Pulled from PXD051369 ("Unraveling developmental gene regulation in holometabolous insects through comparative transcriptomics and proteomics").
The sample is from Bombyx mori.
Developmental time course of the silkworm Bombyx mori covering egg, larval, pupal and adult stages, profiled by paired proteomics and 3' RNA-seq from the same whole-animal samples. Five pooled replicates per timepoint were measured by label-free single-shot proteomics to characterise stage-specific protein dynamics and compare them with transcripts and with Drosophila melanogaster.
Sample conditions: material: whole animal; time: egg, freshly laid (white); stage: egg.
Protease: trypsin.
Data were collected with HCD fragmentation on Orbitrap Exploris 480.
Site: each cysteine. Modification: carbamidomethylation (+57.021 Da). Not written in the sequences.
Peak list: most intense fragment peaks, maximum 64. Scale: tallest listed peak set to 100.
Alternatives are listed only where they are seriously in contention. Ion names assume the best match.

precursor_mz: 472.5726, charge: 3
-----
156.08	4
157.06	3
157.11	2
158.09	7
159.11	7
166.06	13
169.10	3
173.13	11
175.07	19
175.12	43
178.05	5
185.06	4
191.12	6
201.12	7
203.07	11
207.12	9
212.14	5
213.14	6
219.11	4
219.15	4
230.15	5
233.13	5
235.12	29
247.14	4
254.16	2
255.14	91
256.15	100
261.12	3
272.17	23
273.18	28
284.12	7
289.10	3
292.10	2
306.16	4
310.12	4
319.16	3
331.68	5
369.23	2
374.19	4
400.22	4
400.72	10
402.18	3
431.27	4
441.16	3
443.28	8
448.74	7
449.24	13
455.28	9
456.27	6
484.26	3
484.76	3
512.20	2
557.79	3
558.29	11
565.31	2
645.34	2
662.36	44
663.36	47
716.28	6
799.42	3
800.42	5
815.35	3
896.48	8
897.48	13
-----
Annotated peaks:
175.12 → y1
219.11 → y3(2+)
565.31 → y4
662.36 → y5
331.68 → y5(2+)
799.42 → y6
400.22 → y6(2+)
896.48 → y7
448.74 → y7(2+)
484.26 → y8(2+)
557.79 → y9(2+)
203.07 → b2
157.11 → y1-H2O
158.09 → y1-NH3
645.34 → y5-NH3
185.06 → b2-H2O
284.12 → b3-H2O
175.07 → a2
306.16 → int(APH)
484.76 → y8(2+) 13C
Proposed sequence: DSVFAPHPKFDR
Match confidence: 99%
Competing matches: none
Modified residues: none
Elemental formula: C65H94N18O18
Theoretical neutral mass: 1414.6993 Da
Share of listed intensity explained: 26%